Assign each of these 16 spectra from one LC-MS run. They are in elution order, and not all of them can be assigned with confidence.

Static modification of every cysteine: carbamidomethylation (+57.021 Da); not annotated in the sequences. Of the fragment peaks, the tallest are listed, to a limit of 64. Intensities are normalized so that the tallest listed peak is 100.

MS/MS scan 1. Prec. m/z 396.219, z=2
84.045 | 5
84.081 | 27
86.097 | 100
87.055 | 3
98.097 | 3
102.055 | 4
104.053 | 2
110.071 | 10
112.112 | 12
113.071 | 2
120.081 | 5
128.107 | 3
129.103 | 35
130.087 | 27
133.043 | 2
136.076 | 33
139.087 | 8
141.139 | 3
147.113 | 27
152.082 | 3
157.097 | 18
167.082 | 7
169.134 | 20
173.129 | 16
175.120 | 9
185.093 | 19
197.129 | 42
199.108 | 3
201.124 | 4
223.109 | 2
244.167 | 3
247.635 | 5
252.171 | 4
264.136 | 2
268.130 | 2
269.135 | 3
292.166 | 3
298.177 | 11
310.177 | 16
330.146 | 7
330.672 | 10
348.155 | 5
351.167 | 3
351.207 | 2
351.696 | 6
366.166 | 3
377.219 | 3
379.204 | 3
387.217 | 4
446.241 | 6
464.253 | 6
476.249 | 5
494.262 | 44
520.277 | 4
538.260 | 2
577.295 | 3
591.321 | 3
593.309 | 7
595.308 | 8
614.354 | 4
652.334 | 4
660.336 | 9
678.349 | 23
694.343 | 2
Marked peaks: {"Imm-K-NH3": 84.081, "Imm-L/I": 86.097, "a1": 112.112, "y1-H2O": 129.103, "y1-NH3": 130.087, "Imm-Y": 136.076, "y1": 147.113, "internal-PS-CO": 157.097, "internal-PS-H2O": 167.082, "a2": 169.134, "internal-PS": 185.093, "b2": 197.129, "internal-TP": 199.108, "y4²⁺": 247.635, "y2-H2O": 292.166, "b3": 298.177, "y2": 310.177, "internal-PSY-H2O": 330.146, "internal-PSY": 348.155, "b4-H2O": 377.219, "p-H2O²⁺": 387.217, "b5-H2O": 464.253, "y4-H2O": 476.249, "y4": 494.262, "y5-H2O": 577.295, "y5": 595.308, "y6": 652.334}
Interpretation: (+26.02)-LGTPSYK (uncertain)

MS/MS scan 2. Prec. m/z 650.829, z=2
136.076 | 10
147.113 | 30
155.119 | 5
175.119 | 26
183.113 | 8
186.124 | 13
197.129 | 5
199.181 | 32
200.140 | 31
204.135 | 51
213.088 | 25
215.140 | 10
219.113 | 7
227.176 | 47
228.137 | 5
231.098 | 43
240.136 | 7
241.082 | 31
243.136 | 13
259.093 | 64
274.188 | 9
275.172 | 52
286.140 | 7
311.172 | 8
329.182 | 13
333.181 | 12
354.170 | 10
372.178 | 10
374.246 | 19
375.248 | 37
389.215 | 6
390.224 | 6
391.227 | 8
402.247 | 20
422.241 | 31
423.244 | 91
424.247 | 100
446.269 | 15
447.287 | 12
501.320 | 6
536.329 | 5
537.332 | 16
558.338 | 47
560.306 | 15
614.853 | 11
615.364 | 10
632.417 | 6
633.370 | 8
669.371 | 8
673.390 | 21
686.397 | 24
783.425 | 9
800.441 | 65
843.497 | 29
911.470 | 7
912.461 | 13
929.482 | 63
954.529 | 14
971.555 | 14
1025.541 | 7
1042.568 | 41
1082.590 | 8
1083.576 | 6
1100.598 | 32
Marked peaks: {"y1": 175.119, "a2": 231.098, "b2-H2O": 241.082, "b2": 259.093, "y2": 274.188, "b3-H2O": 354.170, "b3": 372.178, "y3": 402.247, "y4": 501.320, "y5": 558.338, "y6-NH3": 669.371, "y6": 686.397, "y7": 800.441, "y8-H2O": 911.470, "y8-NH3": 912.461, "y8": 929.482, "y9-NH3": 1025.541, "y9": 1042.568}
Interpretation: (+42.01)-SELENQGVQVR (favoured)

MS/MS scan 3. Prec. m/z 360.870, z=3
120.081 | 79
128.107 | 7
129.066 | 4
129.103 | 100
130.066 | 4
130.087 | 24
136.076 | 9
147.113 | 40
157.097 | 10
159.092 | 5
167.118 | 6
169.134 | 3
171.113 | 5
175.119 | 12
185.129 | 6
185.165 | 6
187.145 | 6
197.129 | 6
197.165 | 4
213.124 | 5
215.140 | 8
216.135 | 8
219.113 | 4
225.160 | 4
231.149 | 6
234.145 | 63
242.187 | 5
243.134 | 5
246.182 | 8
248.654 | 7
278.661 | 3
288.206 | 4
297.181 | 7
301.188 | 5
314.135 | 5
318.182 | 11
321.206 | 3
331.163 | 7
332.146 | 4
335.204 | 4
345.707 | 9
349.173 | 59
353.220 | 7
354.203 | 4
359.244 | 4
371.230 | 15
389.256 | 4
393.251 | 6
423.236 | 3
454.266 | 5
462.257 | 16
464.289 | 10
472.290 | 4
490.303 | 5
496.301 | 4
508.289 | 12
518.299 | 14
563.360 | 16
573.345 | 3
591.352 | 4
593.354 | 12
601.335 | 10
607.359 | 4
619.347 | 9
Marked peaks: {"Imm-F": 120.081, "y1": 175.119, "a2": 215.140, "b2": 243.134, "y4²⁺": 248.654, "y2": 288.206, "y5²⁺": 297.181, "y6²⁺": 345.707, "y3": 359.244, "y4": 496.301, "y5": 593.354}
Interpretation: EIFPPHAIR with an M+1 precursor (favoured); else QLGYRLDSK with an M+1 precursor (outside chance)
Another sequence also explains some of the peaks.

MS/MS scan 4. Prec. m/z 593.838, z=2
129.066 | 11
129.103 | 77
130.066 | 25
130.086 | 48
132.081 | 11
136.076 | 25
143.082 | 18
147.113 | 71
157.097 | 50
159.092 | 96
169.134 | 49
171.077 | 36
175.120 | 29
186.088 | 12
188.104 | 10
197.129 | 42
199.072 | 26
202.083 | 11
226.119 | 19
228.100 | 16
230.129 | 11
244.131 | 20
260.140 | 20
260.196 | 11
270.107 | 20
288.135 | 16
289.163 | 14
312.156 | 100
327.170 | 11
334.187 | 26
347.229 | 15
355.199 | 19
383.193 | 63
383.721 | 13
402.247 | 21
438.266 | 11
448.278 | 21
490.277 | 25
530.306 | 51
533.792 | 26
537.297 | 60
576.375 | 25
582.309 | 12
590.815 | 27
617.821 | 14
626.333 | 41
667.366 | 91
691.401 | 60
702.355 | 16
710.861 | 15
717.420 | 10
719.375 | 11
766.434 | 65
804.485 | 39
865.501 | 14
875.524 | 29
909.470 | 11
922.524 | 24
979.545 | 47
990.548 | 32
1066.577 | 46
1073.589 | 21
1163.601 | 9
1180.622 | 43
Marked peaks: none
Interpretation: none found

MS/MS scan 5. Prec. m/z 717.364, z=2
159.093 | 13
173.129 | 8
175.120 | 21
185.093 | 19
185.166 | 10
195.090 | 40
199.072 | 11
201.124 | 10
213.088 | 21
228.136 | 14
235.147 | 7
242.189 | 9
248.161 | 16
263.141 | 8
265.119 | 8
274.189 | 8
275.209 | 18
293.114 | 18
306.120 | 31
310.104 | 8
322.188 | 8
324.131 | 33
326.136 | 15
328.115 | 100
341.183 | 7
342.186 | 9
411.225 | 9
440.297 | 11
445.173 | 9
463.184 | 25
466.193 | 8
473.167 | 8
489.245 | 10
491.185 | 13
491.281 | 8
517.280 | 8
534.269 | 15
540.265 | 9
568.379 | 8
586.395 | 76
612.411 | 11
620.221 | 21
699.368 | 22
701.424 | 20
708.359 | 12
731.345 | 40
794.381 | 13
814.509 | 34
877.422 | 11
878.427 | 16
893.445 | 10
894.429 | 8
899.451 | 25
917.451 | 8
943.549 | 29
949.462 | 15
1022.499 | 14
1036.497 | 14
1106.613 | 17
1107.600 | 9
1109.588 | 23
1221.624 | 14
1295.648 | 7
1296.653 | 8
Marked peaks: {"b2": 195.090, "y2": 248.161, "b3-H2O": 306.120, "b3": 324.131, "y3": 411.225, "b5": 534.269, "y4": 540.265, "internal-PLPYVE": 699.368, "p-NH3²⁺": 708.359, "b7": 794.381, "b8": 893.445, "y7": 899.451, "b9": 1022.499, "y9": 1109.588, "y10-NH3": 1221.624, "y11": 1295.648, "y11+i": 1296.653}
Interpretation: HGEPLPYVEYTK with an M+1 precursor (secure)
Modifications: none
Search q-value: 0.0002

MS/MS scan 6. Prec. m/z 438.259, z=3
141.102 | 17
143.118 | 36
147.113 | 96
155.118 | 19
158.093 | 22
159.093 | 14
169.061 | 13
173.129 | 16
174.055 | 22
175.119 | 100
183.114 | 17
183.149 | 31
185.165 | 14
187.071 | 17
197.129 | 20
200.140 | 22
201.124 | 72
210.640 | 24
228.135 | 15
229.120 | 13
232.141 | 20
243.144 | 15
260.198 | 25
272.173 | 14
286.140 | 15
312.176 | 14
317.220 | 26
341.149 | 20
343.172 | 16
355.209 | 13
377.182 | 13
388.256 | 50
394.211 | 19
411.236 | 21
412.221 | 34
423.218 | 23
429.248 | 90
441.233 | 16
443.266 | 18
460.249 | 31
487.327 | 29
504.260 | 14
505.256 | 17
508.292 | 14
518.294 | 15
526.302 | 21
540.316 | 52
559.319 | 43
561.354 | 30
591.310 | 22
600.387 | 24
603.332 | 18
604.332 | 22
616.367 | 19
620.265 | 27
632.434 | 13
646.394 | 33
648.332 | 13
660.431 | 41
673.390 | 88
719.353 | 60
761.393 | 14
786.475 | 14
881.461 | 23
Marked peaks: {"y1": 147.113, "internal-VAG": 228.135, "b2": 243.144, "y2": 260.198, "internal-GEV": 286.140, "y3": 317.220, "y4": 388.256, "b4-H2O": 411.236, "b4-NH3": 412.221, "b4": 429.248, "y5": 487.327, "b5-H2O": 508.292, "b5": 526.302, "y6": 616.367, "y7": 673.390, "y8": 786.475}
Interpretation: KNSVPLGEVAGLK with an M+1 precursor (secure)
Modifications: none
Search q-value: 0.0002

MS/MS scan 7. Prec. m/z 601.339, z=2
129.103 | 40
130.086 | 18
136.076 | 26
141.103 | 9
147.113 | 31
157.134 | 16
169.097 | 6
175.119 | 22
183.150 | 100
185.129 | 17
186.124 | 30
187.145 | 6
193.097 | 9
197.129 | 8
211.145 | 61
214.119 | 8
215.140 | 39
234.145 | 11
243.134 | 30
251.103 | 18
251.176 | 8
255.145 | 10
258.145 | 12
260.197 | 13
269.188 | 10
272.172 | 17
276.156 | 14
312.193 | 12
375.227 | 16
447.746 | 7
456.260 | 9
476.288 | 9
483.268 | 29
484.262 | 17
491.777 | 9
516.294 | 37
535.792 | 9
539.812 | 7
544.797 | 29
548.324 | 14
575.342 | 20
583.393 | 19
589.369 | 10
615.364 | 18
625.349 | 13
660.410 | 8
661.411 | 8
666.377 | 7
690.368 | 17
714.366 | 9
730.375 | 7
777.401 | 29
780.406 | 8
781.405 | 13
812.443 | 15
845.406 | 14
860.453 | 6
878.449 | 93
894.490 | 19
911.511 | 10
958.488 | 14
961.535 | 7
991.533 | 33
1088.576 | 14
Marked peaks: {"y1-H2O": 129.103, "y1-NH3": 130.086, "y1": 147.113, "a2": 183.150, "internal-IT-CO": 187.145, "internal-IT-H2O": 197.129, "b2": 211.145, "internal-IT": 215.140, "y2-H2O": 258.145, "y2": 276.156, "internal-PIT": 312.193, "y3": 375.227, "y10-H2O²⁺": 535.792, "y10²⁺": 544.797, "y5": 575.342, "y6": 690.368, "b7": 714.366, "y7": 777.401, "y8": 878.449, "y9": 991.533}
Interpretation: IPITSN(+0.98)SIVEK (secure)
Modifications: deamidation on N6
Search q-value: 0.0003

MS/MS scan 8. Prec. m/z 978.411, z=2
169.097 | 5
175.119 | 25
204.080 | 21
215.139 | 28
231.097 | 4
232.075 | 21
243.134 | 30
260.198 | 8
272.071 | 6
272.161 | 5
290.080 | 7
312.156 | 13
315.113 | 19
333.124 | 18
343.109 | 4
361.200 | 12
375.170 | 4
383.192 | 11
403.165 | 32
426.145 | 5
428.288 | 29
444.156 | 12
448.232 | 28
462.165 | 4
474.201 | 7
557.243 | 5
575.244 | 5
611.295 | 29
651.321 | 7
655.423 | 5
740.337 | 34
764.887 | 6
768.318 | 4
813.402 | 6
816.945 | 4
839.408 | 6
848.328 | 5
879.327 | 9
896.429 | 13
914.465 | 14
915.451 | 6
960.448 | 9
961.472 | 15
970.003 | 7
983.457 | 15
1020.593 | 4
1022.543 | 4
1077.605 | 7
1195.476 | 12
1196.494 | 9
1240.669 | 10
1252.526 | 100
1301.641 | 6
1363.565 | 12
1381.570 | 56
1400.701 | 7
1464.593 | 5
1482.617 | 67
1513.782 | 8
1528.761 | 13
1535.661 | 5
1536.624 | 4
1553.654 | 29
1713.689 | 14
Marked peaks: {"y1": 175.119, "internal-CA-CO": 204.080, "a2": 215.139, "internal-TE": 231.097, "internal-CA": 232.075, "b2": 243.134, "internal-EC-H2O": 272.071, "internal-EC": 290.080, "internal-CAT-H2O": 315.113, "internal-CAT": 333.124, "y2": 361.200, "a3": 375.170, "b3": 403.165, "y3": 448.232, "internal-ECAT": 462.165, "b4": 474.201, "b5-H2O": 557.243, "y4": 611.295, "y5": 740.337, "y14-H2O²⁺": 768.318, "y6": 839.408, "y7": 896.429, "y8": 983.457, "y11": 1252.526, "y12-H2O": 1363.565, "y12": 1381.570, "y13": 1482.617, "y14-NH3": 1536.624, "y14": 1553.654, "y15": 1713.689}
Interpretation: LECATEGD(-18.01)DSGVEYSWR (uncertain); else LECATEGDD(-18.01)SGVEYSWR (uncertain)
Too few site-determining ions to place the modification firmly.

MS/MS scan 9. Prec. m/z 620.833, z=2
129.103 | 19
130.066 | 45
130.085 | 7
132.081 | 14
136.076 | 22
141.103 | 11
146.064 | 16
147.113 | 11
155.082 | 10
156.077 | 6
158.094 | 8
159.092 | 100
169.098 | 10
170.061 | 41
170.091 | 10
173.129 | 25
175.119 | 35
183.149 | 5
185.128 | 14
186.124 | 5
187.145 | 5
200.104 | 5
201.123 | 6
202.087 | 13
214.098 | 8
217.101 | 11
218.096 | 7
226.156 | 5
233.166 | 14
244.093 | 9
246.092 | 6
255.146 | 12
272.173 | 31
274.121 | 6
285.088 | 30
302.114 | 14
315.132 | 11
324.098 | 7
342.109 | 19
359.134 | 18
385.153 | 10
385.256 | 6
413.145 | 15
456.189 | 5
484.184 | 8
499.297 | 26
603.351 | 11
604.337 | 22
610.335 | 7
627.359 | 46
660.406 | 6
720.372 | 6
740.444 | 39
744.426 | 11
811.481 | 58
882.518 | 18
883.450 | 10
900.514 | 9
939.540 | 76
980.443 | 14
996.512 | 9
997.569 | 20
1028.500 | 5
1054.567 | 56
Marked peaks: {"y1-NH3": 158.094, "Imm-W": 159.092, "y1": 175.119, "internal-AI": 185.128, "internal-GAA": 200.104, "internal-DGA": 244.093, "y2-NH3": 255.146, "y2": 272.173, "a2": 274.121, "b2": 302.114, "internal-DGAA": 315.132, "b3": 359.134, "y3": 385.256, "y4": 499.297, "y5-NH3": 610.335, "y5": 627.359, "y6": 740.444, "y7": 811.481, "y8": 882.518, "y9": 939.540, "y10": 1054.567}
Interpretation: WDGAAIQNLPR (probable)
Modifications: none
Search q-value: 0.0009

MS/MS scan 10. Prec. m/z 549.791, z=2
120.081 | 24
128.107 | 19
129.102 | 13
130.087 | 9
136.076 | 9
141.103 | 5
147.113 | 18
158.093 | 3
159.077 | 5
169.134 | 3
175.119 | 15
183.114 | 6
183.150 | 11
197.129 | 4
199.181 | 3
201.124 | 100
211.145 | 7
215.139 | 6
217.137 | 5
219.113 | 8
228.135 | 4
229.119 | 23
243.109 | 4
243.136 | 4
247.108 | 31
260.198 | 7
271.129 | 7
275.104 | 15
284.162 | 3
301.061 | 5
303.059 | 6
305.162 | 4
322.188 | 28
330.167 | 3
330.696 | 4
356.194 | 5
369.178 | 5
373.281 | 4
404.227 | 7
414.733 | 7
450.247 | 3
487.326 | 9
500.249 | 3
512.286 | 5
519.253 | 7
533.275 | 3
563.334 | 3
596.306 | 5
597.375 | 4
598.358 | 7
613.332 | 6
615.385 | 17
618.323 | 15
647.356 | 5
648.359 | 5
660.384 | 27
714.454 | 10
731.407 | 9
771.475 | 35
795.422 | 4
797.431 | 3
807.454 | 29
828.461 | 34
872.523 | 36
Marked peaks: {"a1": 128.107, "y1-NH3": 158.093, "y1": 175.119, "a2": 243.136, "b2": 271.129, "y3": 404.227, "y7²⁺": 414.733, "y4": 519.253, "y5": 618.323, "y6": 731.407, "y7": 828.461}
Interpretation: (+42.01)-IDPLVDTQR (uncertain); else (+42.01)-LDPLVDTQR (uncertain)
I/L variants: identical fragment masses.

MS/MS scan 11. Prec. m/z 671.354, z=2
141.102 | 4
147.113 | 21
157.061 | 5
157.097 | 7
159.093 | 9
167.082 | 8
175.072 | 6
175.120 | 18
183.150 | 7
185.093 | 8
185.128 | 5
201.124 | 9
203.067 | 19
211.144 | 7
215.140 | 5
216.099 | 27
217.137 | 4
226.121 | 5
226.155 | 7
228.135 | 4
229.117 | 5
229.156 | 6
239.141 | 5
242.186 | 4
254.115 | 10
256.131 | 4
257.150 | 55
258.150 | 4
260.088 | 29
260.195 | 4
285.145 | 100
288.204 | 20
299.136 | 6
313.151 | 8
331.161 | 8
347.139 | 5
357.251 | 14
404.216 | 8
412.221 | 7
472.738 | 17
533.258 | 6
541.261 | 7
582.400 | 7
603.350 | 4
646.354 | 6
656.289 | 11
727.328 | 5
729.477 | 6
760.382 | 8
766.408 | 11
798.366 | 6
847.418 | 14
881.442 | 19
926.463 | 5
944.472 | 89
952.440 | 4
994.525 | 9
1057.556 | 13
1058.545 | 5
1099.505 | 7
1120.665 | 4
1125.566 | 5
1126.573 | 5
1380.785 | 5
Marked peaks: none
Interpretation: not identified

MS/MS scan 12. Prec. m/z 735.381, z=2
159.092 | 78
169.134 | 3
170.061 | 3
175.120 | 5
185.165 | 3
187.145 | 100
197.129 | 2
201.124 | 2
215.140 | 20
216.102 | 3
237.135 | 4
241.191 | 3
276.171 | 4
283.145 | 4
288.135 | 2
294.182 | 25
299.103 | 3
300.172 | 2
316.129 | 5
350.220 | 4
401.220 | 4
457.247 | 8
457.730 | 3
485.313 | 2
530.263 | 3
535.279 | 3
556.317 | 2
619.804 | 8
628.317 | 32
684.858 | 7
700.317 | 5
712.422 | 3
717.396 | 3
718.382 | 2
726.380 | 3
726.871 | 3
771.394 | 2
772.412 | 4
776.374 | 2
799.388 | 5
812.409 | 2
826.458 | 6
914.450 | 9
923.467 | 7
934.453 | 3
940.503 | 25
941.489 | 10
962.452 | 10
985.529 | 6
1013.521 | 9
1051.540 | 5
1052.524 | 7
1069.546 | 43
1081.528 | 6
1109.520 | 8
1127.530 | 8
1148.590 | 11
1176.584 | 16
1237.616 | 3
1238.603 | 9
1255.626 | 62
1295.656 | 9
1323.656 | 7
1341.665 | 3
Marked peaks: {"Imm-W": 159.092, "a2": 187.145, "b2-H2O": 197.129, "b2": 215.140, "y2-H2O": 276.171, "internal-WE-CO": 288.135, "y2": 294.182, "internal-LW": 300.172, "internal-WE": 316.129, "b3": 401.220, "y3": 457.247, "b7²⁺": 457.730, "b4": 530.263, "y8²⁺": 535.279, "y4": 556.317, "y9-NH3²⁺": 619.804, "y9²⁺": 628.317, "y10²⁺": 684.858, "y5": 712.422, "p-H2O²⁺": 726.380, "p-NH3²⁺": 726.871, "y6": 826.458, "b7": 914.450, "y7": 940.503, "a8": 985.529, "b8": 1013.521, "y8-H2O": 1051.540, "y8-NH3": 1052.524, "y8": 1069.546, "a9": 1148.590, "b9": 1176.584, "y9-H2O": 1237.616, "y9-NH3": 1238.603, "y9": 1255.626, "a10": 1295.656, "b10": 1323.656}
Interpretation: TLWENNRVYFK (secure)
Modifications: none
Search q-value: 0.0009

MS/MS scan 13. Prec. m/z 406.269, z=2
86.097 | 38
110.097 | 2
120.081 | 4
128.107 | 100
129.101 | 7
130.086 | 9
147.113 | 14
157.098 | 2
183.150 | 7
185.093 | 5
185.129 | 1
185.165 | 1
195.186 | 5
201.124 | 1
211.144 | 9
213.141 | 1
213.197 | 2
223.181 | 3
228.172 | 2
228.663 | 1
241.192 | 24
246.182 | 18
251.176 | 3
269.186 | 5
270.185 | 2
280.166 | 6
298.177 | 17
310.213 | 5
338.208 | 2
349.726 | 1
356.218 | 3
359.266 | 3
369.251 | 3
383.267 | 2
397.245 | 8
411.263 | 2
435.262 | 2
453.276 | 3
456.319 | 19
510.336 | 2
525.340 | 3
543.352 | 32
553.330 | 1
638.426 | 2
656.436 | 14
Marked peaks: {"Imm-L/I": 86.097, "a1": 128.107, "y1-H2O": 129.101, "y1-NH3": 130.086, "y1": 147.113, "internal-SP-CO": 157.098, "internal-PI-CO": 183.150, "internal-SP": 185.093, "internal-LS": 201.124, "internal-PI": 211.144, "y2-H2O": 228.172, "y4²⁺": 228.663, "a2": 241.192, "y2": 246.182, "b2-H2O": 251.176, "b2": 269.186, "internal-LSP-H2O": 280.166, "internal-LSP": 298.177, "internal-PIV": 310.213, "b3-H2O": 338.208, "b3": 356.218, "y3": 359.266, "internal-SPIV": 397.245, "internal-LSPI": 411.263, "b4-H2O": 435.262, "b4": 453.276, "y4": 456.319, "y5-H2O": 525.340, "y5": 543.352, "y6-H2O": 638.426, "y6": 656.436}
Interpretation: (+42.01)-LLSPIVK (probable)
Modifications: acetylation on the N-terminus
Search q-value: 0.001

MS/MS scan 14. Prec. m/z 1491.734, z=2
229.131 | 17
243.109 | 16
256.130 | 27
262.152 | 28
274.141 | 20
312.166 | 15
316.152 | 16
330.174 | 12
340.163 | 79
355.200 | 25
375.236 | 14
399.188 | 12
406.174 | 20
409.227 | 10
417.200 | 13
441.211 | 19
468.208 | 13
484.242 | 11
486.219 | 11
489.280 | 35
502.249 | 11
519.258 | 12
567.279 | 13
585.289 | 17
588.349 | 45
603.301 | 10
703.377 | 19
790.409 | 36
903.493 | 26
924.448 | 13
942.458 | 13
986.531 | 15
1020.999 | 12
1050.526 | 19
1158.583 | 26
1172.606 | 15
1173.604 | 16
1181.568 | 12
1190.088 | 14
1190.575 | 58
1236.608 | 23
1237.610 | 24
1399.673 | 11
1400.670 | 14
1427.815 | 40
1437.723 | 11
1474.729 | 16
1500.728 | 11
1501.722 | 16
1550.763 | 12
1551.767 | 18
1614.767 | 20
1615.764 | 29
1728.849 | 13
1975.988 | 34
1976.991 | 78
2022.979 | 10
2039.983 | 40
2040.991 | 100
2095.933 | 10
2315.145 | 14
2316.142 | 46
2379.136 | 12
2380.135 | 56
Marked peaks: {"internal-GGQ": 243.109, "b3-H2O": 256.130, "y2": 262.152, "b3": 274.141, "internal-SVE": 316.152, "internal-QPN": 340.163, "b4-H2O": 355.200, "y3": 375.236, "internal-SVET": 417.200, "internal-QPNT": 441.211, "b5-H2O": 484.242, "y4": 489.280, "b5": 502.249, "b6-H2O": 585.289, "y5": 588.349, "b6": 603.301, "y6": 703.377, "y7": 790.409, "y8": 903.493, "b10-H2O": 924.448, "b10": 942.458, "y9-CH4SO": 986.531, "y17²⁺": 1020.999, "y9": 1050.526, "y10-CH4SO": 1172.606, "y10-CH4SO+i": 1173.604, "y21-H2O²⁺": 1181.568, "y21²⁺": 1190.575, "y10": 1236.608, "y10+i": 1237.610, "y11": 1399.673, "y11+i": 1400.670, "y12": 1500.728, "y12+i": 1501.722, "y13": 1615.764, "y14": 1728.849, "y17-CH4SO": 1976.991, "y17-H2O": 2022.979, "y17": 2040.991, "y21-CH4SO": 2316.142, "y21": 2380.135}
Interpretation: SVSVETPGGQPNTLN(+0.98)TYWM(+15.99)LSDVNLSR (favoured); else SVSVETPGGQPN(+0.98)TLNTYWM(+15.99)LSDVNLSR (outside chance)

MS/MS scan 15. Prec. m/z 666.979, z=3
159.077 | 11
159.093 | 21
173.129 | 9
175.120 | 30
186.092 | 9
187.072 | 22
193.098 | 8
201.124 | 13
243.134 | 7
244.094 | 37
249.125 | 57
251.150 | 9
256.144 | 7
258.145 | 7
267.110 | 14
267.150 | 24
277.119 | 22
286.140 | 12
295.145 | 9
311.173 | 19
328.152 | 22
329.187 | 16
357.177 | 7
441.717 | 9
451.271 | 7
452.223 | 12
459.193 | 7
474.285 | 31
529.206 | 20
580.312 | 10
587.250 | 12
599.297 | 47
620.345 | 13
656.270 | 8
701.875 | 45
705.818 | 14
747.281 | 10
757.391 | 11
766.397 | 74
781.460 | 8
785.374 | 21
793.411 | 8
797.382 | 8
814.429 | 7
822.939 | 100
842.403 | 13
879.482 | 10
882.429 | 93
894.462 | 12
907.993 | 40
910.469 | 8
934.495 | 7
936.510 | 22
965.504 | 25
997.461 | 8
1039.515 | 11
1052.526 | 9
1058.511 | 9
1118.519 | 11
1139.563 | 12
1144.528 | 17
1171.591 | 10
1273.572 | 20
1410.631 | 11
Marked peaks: {"y2-H2O": 258.145, "b3": 328.152, "b4": 459.193, "b5": 587.250, "b6": 747.281, "y6": 793.411, "y7": 894.462, "y8": 965.504, "y9": 1052.526, "y10": 1139.563}
Interpretation: (+42.01)-LGDMQCLSSATEQFLEK (uncertain)

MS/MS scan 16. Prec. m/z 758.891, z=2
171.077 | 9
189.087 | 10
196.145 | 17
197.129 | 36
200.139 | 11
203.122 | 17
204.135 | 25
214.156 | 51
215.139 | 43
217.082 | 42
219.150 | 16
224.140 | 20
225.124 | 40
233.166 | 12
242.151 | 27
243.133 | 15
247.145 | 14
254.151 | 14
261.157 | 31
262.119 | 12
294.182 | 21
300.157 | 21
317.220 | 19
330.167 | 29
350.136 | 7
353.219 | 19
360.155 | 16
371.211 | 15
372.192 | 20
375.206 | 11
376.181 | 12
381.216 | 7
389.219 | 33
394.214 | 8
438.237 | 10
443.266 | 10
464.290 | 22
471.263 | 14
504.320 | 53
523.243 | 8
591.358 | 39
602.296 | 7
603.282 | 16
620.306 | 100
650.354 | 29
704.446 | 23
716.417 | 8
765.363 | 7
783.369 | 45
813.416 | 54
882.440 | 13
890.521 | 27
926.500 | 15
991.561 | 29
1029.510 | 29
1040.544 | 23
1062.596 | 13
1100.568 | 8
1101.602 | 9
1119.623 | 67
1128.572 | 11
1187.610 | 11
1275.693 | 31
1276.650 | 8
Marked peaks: none
Interpretation: none found

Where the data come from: organism=Bombyx mori. The sample: material: whole animal; time: pupa, day 3 post-pupation; stage: pupa. Protein cleavage by trypsin. Instrument and fragmentation method: Orbitrap Exploris 480, HCD.